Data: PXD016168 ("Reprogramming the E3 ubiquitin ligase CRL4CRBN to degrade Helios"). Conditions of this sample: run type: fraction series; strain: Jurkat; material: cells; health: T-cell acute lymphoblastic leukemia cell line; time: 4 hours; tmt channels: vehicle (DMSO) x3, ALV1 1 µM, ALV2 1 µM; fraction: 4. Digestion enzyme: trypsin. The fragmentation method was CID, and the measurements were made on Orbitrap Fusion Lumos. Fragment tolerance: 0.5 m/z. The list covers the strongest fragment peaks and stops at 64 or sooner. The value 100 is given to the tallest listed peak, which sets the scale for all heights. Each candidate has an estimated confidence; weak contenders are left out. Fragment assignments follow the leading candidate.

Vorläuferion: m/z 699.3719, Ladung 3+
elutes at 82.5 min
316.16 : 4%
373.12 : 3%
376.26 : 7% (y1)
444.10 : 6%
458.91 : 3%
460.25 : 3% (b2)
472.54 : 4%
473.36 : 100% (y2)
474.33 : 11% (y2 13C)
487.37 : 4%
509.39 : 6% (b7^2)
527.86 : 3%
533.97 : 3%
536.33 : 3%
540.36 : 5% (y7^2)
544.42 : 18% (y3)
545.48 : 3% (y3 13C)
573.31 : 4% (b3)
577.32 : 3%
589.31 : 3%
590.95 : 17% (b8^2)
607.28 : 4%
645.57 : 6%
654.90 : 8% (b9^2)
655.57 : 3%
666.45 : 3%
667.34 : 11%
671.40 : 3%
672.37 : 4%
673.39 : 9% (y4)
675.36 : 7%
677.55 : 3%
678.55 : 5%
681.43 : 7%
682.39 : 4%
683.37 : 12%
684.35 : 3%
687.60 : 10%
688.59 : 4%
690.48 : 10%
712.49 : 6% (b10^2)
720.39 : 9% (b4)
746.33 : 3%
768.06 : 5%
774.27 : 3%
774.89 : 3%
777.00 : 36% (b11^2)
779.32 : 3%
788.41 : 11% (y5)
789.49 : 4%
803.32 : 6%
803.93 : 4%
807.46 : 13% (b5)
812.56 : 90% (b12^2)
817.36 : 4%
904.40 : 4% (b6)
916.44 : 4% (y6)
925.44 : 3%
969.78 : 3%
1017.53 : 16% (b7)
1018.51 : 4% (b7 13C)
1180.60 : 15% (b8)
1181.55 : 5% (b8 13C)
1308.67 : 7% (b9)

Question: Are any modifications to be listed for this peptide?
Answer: Yes, it has a TMT 6/10/11-plex tag on the N-terminus, oxidation on M4 and a TMT 6/10/11-plex tag on K14.

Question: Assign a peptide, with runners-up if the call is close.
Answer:
1. [TMT6plex]-TEIM[Oxidation]SPLYQDEAPK[TMT6plex] (0.99)

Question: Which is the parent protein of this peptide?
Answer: pre-rRNA 2'-O-ribose RNA methyltransferase FTSJ3 (FTSJ3, Q8IY81), residues 580 to 593.

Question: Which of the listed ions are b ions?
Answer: b2, b3, b4, b5, b6, b7, b8, b9, b10, b11 and b12.

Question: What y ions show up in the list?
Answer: y1, y2, y3, y4, y5, y6 and y7.

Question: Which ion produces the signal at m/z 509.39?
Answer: That peak, m/z 509.39, is b7^2: the first 7 residues (TEIMSPL), charge 2+.